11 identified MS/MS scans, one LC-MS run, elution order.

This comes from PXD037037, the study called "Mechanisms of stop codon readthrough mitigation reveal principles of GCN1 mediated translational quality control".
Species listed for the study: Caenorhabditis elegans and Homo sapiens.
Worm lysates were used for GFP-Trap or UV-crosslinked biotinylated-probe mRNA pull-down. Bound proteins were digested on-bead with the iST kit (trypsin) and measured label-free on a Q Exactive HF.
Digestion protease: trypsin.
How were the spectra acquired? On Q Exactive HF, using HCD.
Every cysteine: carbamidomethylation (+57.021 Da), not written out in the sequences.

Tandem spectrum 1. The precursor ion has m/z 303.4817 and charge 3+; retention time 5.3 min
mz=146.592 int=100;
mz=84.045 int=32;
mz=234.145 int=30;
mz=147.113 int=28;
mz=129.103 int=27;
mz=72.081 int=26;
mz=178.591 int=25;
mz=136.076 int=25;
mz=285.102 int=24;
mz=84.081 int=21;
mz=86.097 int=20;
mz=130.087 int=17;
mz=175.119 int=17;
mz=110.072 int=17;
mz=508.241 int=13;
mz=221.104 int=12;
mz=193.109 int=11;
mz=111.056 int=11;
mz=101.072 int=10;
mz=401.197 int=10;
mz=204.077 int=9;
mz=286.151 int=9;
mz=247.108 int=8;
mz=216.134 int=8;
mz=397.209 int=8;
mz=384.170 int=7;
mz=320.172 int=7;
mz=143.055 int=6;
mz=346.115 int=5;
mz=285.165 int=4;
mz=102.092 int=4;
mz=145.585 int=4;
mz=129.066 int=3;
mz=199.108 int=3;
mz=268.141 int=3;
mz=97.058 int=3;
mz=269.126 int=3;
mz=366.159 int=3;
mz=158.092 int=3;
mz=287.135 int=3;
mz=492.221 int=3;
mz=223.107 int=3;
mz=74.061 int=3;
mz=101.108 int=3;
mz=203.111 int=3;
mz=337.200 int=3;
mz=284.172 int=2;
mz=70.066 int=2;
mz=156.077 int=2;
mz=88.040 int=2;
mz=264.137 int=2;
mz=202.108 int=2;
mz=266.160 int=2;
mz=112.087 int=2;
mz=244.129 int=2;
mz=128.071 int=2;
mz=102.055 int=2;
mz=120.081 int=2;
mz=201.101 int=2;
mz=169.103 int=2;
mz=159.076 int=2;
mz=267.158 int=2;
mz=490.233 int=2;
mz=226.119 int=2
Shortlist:
1. HM(+15.99)VQYSK, very strong
Calculated monoisotopic mass: 907.4222 Da
Error: +1.2 ppm
Backbone bonds with an ion: 5 of 6
Organism: Caenorhabditis elegans
What each peak is: 72.081 is Imm-V | 74.061 is y1++ | 84.045 is Imm-Q-NH3 | 84.081 is Imm-K-NH3 | 101.072 is Imm-Q | 101.108 is Imm-K | 110.072 is Imm-H | 129.103 is y1-H2O | 130.087 is y1-NH3 | 136.076 is Imm-Y | 143.055 is b2++ | 147.113 is y1 | 199.108 is y3++ | 216.134 is y2-H2O | 221.104 is b2-CH4SO | 234.145 is y2 | 285.102 is b2 | 320.172 is b3-CH4SO | 366.159 is b3-H2O | 384.170 is b3 | 397.209 is y3 | 508.241 is y4-NH3

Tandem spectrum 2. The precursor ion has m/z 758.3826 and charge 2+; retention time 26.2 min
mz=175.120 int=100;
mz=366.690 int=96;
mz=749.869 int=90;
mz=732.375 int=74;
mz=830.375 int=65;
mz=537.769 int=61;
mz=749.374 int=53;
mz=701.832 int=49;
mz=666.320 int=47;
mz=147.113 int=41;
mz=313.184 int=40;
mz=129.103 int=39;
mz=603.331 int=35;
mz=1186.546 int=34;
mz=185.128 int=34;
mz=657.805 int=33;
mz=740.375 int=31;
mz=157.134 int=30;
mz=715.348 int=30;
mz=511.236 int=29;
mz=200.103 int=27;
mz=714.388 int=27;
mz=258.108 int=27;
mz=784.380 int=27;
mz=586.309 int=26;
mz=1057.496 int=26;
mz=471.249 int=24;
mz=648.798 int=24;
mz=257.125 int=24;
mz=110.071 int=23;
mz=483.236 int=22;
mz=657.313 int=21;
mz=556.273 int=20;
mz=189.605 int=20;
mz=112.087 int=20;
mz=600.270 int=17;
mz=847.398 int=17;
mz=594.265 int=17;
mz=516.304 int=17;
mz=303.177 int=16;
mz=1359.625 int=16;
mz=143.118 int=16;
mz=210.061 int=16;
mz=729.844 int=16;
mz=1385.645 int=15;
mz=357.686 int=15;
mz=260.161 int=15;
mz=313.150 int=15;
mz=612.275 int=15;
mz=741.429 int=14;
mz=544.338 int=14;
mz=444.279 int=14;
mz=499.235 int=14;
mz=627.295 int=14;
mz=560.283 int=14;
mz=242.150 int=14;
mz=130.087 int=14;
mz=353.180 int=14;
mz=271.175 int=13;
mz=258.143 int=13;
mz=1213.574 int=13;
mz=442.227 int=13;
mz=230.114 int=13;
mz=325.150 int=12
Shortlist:
1. IAQENIDESGRQR, very strong
Calculated monoisotopic mass: 1514.7437 Da
Error: +4.6 ppm
Backbone bonds with an ion: 12 of 12
Organism: Caenorhabditis elegans
What each peak is: 112.087 is Imm-R-NH3 | 157.134 is a2 | 175.120 is y1 | 185.128 is b2 | 200.103 is int. AQ | 230.114 is int. QE-CO | 258.108 is int. QE | 303.177 is y2 | 313.184 is b3 | 357.686 is y6-H2O++ | 366.690 is y6++ | 442.227 is b4 | 516.304 is y4 | 537.769 is y9++ | 556.273 is b5 | 586.309 is y5-NH3 | 603.331 is y5 | 657.313 is y11-H2O++ | 657.805 is y11-NH3++ | 666.320 is y11++ | 701.832 is y12++ | 715.348 is y6-NH3 | 732.375 is y6 | 749.374 is p-H2O++ | 749.869 is p-NH3++ | 784.380 is b7 | 830.375 is y7-NH3 | 847.398 is y7 | 1057.496 is b10 | 1186.546 is y10-NH3 | 1213.574 is b11 | 1385.645 is y12-NH3

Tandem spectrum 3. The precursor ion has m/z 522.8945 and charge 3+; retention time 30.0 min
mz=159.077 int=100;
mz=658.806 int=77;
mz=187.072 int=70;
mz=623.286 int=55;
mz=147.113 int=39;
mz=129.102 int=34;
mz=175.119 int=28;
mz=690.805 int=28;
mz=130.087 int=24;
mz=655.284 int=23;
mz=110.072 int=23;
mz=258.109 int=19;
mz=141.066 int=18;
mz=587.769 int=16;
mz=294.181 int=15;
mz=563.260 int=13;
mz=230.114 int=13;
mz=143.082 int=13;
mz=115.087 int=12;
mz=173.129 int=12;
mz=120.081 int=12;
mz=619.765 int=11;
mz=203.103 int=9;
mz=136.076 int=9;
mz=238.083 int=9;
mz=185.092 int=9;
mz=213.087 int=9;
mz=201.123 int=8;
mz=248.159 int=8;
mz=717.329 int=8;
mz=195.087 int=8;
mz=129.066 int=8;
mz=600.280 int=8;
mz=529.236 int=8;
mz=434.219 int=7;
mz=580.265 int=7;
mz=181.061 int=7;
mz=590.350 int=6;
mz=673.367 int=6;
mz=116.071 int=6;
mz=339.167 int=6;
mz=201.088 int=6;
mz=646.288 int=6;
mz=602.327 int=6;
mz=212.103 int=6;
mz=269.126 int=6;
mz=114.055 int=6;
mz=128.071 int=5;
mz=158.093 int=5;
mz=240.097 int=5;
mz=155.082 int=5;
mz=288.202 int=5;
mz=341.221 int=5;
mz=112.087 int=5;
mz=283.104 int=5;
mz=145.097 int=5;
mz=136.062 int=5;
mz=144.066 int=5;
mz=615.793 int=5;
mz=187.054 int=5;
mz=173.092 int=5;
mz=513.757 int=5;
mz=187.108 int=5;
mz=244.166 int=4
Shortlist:
1. DAAAARDDAM(+15.99)ECVR, strong
Calculated monoisotopic mass: 1565.6562 Da
Error: +3.5 ppm
Backbone bonds with an ion: 6 of 13
Organism: Caenorhabditis elegans
What each peak is: 112.087 is Imm-R-NH3 | 158.093 is y1-NH3 | 159.077 is a2 | 175.119 is y1 | 187.072 is b2 | 230.114 is a3 | 240.097 is b3-H2O | 258.109 is b3 | 434.219 is y3 | 563.260 is y4 | 587.769 is y10-CH4SO++ | 619.765 is y10++ | 623.286 is y11-CH4SO++ | 655.284 is y11++ | 658.806 is y12-CH4SO++ | 690.805 is y12++

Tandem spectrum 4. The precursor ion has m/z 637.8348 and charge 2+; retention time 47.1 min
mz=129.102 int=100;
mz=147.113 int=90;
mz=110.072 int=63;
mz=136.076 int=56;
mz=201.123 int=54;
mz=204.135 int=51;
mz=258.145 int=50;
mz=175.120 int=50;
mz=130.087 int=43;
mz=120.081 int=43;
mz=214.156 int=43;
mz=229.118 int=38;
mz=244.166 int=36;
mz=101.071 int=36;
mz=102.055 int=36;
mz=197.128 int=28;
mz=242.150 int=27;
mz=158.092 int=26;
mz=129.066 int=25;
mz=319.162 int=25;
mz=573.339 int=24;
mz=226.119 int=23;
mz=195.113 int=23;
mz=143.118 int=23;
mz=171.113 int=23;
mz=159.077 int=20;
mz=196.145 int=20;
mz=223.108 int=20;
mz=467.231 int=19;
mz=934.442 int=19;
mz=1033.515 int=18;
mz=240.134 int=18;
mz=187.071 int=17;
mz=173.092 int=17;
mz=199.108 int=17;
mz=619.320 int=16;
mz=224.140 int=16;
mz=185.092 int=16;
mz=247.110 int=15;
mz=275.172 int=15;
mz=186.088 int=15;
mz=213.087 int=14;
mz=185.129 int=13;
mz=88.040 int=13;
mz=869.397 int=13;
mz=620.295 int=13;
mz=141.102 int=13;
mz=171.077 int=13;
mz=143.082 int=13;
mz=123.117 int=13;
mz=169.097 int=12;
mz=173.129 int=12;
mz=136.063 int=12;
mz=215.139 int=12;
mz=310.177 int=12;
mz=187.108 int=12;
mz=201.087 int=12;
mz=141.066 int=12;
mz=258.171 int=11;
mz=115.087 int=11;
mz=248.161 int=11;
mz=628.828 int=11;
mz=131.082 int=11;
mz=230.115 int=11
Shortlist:
1. QIVTNTDDIQK, strong
Calculated monoisotopic mass: 1273.6514 Da
Error: +2.9 ppm
Backbone bonds with an ion: 4 of 10
Organism: Caenorhabditis elegans
What each peak is: 88.040 is Imm-D | 101.071 is a1 | 129.102 is y1-H2O | 130.087 is y1-NH3 | 147.113 is y1 | 214.156 is a2 | 224.140 is b2-H2O | 242.150 is b2 | 258.145 is y2-NH3 | 275.172 is y2 | 628.828 is p-H2O++ | 869.397 is b8-H2O | 934.442 is y8 | 1033.515 is y9

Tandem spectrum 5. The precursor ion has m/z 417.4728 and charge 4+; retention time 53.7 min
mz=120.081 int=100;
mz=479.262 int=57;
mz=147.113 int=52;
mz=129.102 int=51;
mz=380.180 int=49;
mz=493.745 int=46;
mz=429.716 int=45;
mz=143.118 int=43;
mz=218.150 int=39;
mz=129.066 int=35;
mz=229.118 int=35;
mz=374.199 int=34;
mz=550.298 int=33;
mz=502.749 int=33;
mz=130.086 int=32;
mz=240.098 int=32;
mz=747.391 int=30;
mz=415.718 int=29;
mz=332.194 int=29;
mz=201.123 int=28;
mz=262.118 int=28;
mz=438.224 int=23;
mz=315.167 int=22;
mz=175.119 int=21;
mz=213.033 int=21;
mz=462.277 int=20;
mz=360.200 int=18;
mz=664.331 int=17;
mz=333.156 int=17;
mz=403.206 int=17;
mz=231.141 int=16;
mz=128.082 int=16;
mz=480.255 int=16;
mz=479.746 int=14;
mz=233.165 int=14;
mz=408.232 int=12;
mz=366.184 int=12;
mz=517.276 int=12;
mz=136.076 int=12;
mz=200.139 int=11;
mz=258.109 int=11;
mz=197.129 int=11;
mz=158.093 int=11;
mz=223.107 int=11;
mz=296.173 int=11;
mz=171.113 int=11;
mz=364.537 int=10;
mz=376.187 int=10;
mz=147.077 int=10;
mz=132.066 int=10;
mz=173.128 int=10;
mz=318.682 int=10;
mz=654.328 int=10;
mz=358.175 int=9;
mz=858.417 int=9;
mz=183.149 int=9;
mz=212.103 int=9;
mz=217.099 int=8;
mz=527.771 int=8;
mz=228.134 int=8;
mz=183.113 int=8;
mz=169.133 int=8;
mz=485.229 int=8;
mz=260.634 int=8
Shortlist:
1. EQPHREVQLAFNAK, very strong
Calculated monoisotopic mass: 1665.8587 Da
Error: +2.0 ppm
Backbone bonds with an ion: 7 of 13
Organism: Caenorhabditis elegans
What each peak is: 120.081 is Imm-F | 129.102 is y1-H2O | 130.086 is y1-NH3 | 147.113 is y1 | 200.139 is y2-H2O | 201.123 is y2-NH3 | 218.150 is y2 | 228.134 is int. VQ | 229.118 is int. EV | 240.098 is b2-H2O | 258.109 is b2 | 262.118 is int. FN | 315.167 is y3-NH3 | 332.194 is y3 | 333.156 is int. AFN | 380.180 is b6-H2O++ | 429.716 is b7-H2O++ | 479.262 is y4 | 493.745 is b8-H2O++ | 502.749 is b8++ | 550.298 is y5 | 747.391 is int. PHREVQ | 858.417 is b7-H2O

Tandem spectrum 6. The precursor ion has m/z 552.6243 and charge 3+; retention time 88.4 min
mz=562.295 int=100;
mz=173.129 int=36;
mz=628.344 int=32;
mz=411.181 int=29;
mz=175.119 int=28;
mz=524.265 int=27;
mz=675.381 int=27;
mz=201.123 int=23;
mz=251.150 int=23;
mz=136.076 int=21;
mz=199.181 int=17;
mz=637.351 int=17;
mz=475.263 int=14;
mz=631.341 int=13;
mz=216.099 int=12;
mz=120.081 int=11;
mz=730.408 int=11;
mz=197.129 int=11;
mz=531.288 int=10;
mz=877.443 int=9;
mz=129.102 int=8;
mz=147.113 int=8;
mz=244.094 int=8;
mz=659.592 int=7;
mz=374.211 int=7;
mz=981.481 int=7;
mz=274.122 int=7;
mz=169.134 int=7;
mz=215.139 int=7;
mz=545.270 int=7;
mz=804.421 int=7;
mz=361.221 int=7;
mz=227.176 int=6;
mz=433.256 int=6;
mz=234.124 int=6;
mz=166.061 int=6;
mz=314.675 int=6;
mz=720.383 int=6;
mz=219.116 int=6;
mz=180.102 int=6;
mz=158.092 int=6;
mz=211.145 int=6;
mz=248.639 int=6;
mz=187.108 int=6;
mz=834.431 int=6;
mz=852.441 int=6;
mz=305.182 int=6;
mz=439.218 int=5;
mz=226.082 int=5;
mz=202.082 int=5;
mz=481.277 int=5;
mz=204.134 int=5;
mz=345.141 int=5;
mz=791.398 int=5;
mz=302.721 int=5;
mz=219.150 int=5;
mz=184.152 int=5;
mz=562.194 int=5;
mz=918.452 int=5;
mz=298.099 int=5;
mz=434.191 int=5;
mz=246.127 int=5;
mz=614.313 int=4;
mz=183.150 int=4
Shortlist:
1. IHCLITNEISNSVR, very strong
Calculated monoisotopic mass: 1654.8461 Da
Error: +3.0 ppm
Backbone bonds with an ion: 10 of 13
Organism: Caenorhabditis elegans
What each peak is: 158.092 is y1-NH3 | 173.129 is int. IS-CO | 175.119 is y1 | 187.108 is int. SV | 197.129 is int. IT-H2O | 199.181 is int. LI-CO | 201.123 is int. IS | 202.082 is int. SN | 215.139 is int. IT | 216.099 is int. TN | 226.082 is int. NE-H2O | 227.176 is int. LI | 244.094 is int. NE | 246.127 is int. CL-CO | 251.150 is b2 | 274.122 is int. CL | 298.099 is int. HC | 345.141 is int. TNE | 361.221 is y3 | 411.181 is b3 | 475.263 is y4 | 524.265 is b4 | 545.270 is y5-NH3 | 562.295 is y5 | 637.351 is b5 | 675.381 is y6 | 720.383 is b6-H2O | 804.421 is y7 | 834.431 is b7-H2O | 852.441 is b7 | 981.481 is b8

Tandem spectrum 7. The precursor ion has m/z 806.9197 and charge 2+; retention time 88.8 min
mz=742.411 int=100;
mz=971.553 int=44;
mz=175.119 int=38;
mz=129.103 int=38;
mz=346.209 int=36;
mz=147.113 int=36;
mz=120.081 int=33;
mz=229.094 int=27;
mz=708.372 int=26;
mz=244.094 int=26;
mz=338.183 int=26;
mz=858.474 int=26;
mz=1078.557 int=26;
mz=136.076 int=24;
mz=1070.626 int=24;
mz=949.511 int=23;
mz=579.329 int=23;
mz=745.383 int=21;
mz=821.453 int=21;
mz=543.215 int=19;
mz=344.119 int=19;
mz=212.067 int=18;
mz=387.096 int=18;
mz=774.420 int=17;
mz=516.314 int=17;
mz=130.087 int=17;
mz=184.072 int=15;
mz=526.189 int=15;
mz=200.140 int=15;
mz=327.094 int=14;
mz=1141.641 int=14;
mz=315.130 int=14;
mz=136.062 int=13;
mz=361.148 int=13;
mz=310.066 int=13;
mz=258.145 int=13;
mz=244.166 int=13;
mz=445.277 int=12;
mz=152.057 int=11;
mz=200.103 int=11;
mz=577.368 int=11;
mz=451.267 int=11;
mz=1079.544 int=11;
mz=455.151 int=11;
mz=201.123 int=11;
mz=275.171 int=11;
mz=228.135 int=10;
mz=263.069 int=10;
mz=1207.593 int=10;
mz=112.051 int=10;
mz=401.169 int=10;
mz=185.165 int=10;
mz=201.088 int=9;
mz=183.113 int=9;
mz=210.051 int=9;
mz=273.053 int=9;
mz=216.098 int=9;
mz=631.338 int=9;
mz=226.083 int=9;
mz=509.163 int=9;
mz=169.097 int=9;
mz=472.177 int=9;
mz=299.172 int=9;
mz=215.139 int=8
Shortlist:
1. NNDQAVLLNDAVAQK, very strong
Calculated monoisotopic mass: 1611.8216 Da
Error: +2.0 ppm
Backbone bonds with an ion: 13 of 14
Organism: Caenorhabditis elegans
What each peak is: 129.103 is y1-H2O | 130.087 is y1-NH3 | 147.113 is y1 | 212.067 is b2-NH3 | 229.094 is b2 | 258.145 is y2-NH3 | 275.171 is y2 | 299.172 is int. QAV | 315.130 is int. DQA | 327.094 is b3-NH3 | 344.119 is b3 | 346.209 is y3 | 445.277 is y4 | 455.151 is b4-NH3 | 472.177 is b4 | 516.314 is y5 | 526.189 is b5-NH3 | 543.215 is b5 | 631.338 is y6 | 745.383 is y7 | 858.474 is y8 | 971.553 is y9 | 1070.626 is y10 | 1141.641 is y11

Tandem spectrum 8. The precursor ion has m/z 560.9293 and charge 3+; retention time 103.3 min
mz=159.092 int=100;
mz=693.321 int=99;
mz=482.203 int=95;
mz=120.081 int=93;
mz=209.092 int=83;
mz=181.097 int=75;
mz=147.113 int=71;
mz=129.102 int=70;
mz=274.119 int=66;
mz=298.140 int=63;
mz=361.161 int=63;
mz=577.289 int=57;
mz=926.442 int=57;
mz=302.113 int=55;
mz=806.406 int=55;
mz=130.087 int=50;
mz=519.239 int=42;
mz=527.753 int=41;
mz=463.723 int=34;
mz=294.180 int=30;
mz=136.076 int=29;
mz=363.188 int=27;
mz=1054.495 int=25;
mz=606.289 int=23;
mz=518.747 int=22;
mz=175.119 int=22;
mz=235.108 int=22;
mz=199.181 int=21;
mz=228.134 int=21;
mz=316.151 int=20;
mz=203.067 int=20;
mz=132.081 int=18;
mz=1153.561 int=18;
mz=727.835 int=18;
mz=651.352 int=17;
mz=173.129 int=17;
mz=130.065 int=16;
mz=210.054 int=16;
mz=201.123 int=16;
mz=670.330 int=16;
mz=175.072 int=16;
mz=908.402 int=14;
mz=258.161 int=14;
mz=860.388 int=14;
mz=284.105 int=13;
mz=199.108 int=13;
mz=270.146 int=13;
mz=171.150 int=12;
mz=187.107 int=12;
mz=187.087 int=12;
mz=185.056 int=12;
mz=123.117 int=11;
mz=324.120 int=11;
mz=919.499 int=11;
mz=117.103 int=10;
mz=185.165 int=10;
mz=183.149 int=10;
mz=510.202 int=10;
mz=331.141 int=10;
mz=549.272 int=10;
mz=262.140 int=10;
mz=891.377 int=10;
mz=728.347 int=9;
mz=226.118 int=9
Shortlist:
1. EPDWVQSEREMFK, very strong
Calculated monoisotopic mass: 1679.7614 Da
Error: +2.8 ppm
Backbone bonds with an ion: 7 of 12
Organism: Caenorhabditis elegans
What each peak is: 120.081 is Imm-F | 129.102 is y1-H2O | 130.087 is y1-NH3 | 147.113 is y1 | 159.092 is Imm-W | 199.108 is a2 | 209.092 is b2-H2O | 294.180 is y2 | 324.120 is b3-H2O | 463.723 is y7++ | 510.202 is b4-H2O | 518.747 is y8-H2O++ | 519.239 is y8-NH3++ | 527.753 is y8++ | 577.289 is y9++ | 670.330 is y10++ | 727.835 is y11++ | 926.442 is y7 | 1054.495 is y8 | 1153.561 is y9
Likely co-fragmented peptide: DSLISGWTDK, charge 2, m/z 561.28; its peaks: 203.067 is b2 | 262.140 is y2 | 316.151 is b3 | 363.188 is y3 | 606.289 is y5 | 693.321 is y6 | 806.406 is y7

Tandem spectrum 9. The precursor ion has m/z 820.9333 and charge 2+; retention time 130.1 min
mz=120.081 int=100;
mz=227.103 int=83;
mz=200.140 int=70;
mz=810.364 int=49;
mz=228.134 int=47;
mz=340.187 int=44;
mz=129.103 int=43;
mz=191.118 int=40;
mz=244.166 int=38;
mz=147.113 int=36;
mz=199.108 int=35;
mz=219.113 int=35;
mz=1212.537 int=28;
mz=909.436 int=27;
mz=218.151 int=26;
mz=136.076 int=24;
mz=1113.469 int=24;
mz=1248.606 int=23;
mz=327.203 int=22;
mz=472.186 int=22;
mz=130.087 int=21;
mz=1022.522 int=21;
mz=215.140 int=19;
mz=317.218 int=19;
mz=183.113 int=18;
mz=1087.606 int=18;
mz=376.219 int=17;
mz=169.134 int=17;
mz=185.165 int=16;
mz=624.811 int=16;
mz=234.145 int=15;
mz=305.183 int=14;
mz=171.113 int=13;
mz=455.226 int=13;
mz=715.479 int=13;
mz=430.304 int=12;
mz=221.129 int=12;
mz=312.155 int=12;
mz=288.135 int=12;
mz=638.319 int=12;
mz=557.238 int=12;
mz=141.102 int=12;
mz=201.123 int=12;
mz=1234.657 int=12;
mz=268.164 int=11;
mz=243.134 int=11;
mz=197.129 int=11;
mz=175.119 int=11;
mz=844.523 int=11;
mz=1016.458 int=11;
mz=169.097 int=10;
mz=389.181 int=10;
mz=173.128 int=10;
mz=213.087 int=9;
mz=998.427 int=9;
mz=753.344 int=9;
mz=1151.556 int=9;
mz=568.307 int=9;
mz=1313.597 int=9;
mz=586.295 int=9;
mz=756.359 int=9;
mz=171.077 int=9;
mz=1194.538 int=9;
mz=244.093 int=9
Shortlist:
1. FASTFDQEATLIVAK, very strong
Calculated monoisotopic mass: 1639.8457 Da
Error: +3.8 ppm
Backbone bonds with an ion: 9 of 14
What each peak is: 120.081 is Imm-F | 129.103 is y1-H2O | 130.087 is y1-NH3 | 147.113 is y1 | 191.118 is a2 | 200.140 is y2-H2O | 201.123 is y2-NH3 | 218.151 is y2 | 219.113 is b2 | 288.135 is b3-H2O | 317.218 is y3 | 389.181 is b4-H2O | 430.304 is y4 | 715.479 is y7 | 844.523 is y8 | 1087.606 is y10 | 1194.538 is b11-NH3 | 1234.657 is y11
Likely co-fragmented peptide: LGPDGKGEDEDVPELVGDFDAASK, charge 3, m/z 820.72; its peaks: 171.113 is b2 | 234.145 is y2 | 268.164 is b3 | 305.183 is y3 | 376.219 is y4 | 568.307 is b6 | 638.319 is y6 | 753.344 is y7 | 810.364 is y8 | 909.436 is y9 | 1022.522 is y10 | 1113.469 is b11 | 1151.556 is y11 | 1212.537 is b12

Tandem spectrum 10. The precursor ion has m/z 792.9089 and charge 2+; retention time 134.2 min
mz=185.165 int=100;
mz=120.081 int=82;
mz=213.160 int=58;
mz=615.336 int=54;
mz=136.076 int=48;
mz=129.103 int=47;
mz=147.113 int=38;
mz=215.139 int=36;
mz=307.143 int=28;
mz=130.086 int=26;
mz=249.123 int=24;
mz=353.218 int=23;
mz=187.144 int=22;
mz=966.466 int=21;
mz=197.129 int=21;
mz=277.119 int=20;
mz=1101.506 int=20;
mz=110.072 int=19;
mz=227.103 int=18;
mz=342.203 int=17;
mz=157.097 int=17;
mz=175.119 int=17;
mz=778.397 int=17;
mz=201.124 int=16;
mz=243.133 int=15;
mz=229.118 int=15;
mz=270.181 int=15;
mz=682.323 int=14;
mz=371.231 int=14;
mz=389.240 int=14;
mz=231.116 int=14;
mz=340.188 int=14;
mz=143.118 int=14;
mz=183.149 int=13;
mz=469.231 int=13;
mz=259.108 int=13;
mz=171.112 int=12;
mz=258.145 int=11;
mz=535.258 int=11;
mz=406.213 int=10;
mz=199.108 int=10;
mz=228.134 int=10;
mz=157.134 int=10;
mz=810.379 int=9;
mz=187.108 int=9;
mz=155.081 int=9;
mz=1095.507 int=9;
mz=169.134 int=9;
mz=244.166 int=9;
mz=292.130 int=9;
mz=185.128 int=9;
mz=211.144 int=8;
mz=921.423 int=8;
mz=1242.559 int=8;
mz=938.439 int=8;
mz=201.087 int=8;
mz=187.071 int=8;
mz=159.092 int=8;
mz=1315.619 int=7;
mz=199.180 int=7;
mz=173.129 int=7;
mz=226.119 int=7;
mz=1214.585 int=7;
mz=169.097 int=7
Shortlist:
1. GVITLYQQFEVCK, very strong
Calculated monoisotopic mass: 1583.8018 Da
Error: +0.9 ppm
Backbone bonds with an ion: 11 of 12
Organism: Caenorhabditis elegans
What each peak is: 120.081 is Imm-F | 129.103 is a2 | 130.086 is y1-NH3 | 136.076 is Imm-Y | 147.113 is y1 | 157.097 is b2 | 270.181 is b3 | 307.143 is y2 | 353.218 is b4-H2O | 371.231 is b4 | 406.213 is y3 | 535.258 is y4 | 682.323 is y5 | 810.379 is y6 | 921.423 is y7-NH3 | 938.439 is y7 | 1101.506 is y8 | 1214.585 is y9 | 1315.619 is y10
Likely co-fragmented peptide: LVEFEGMYPELEK, charge 2, m/z 792.39; its peaks: 213.160 is b2 | 342.203 is b3 | 389.240 is y3 | 615.336 is y5 | 778.397 is y6 | 966.466 is y8 | 1095.507 is y9

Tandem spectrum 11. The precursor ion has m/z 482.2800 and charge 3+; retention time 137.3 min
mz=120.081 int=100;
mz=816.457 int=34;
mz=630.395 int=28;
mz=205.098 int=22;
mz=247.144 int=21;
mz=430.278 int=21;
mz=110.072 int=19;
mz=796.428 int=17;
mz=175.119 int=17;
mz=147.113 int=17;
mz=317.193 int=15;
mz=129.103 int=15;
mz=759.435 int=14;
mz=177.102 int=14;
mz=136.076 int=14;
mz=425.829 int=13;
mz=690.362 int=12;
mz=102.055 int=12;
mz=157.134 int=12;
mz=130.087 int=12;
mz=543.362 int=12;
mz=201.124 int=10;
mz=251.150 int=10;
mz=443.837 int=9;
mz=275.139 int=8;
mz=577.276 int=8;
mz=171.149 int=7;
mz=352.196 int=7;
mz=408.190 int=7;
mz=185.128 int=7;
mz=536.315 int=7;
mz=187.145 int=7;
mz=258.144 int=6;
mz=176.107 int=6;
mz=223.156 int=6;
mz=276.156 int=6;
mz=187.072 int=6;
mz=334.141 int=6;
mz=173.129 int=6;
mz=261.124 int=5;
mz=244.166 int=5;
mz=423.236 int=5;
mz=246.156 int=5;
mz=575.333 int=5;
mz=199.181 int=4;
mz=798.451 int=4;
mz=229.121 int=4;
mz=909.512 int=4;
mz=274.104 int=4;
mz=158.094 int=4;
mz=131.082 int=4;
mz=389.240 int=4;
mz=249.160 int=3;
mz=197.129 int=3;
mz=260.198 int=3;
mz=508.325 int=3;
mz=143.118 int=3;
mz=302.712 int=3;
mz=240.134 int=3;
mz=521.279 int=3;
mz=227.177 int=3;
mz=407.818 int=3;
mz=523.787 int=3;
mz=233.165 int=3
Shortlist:
1. LATIHLPYFIEK, very strong
Calculated monoisotopic mass: 1443.8126 Da
Error: +3.9 ppm
Backbone bonds with an ion: 8 of 11
What each peak is: 102.055 is Imm-E | 110.072 is Imm-H | 120.081 is Imm-F | 129.103 is y1-H2O | 130.087 is y1-NH3 | 136.076 is Imm-Y | 147.113 is y1 | 157.134 is a2 | 185.128 is b2 | 258.144 is y2-H2O | 276.156 is y2 | 352.196 is int. TIH | 389.240 is y3 | 408.190 is int. PYF | 423.236 is int. ATIH | 508.325 is a5 | 521.279 is int. LPYF | 523.787 is y8++ | 536.315 is b5 | 796.428 is y6 | 909.512 is b8